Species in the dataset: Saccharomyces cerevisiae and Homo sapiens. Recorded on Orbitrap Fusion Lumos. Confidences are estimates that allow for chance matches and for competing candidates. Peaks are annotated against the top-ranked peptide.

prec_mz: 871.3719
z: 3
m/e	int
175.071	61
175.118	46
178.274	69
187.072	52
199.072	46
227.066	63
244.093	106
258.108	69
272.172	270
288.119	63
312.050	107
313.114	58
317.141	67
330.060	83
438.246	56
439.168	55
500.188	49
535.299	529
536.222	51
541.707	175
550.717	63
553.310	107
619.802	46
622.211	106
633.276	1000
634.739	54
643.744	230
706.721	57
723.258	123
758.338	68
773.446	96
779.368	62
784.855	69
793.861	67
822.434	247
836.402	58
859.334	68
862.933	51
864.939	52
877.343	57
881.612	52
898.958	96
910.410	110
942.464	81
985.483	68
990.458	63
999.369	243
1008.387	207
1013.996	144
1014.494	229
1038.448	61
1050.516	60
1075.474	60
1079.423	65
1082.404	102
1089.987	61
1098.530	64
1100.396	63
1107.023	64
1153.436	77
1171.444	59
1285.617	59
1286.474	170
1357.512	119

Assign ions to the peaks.
y1 175.118; y2 272.172; y3 439.168; y4 536.222; y5 633.276; y5 2+ 317.141; y7 877.343; y8 1008.387; y9 1079.423; y18 2+ 1038.448; b2 175.071; b11 1075.474; y4-H3PO4 438.246; y5-H3PO4 535.299; y7-H3PO4 779.368; y7-H2O 859.334; y8-H3PO4 910.410; b3-H2O 244.093; b15-H2O 2+ 758.338; b16-H2O 2+ 793.861

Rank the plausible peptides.
SSSSTSLNSHSPLM(ox)TAMEDPPS(ph)PR (confidence 98%)

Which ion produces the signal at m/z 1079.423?
m/z 1079.423 is due to y9, that is, the last 9 residues (AMEDPPSPR), charge 1+.

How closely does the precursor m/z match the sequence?
Against the calculated m/z of 871.3717, the error is +0.3 ppm.

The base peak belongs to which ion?
The ion observed at m/z 633.276 is y5. It represents the last 5 residues (PPSPR), charge 1+.

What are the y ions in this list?
y1, y2, y3, y4, y5, y7, y8, y9 and y18.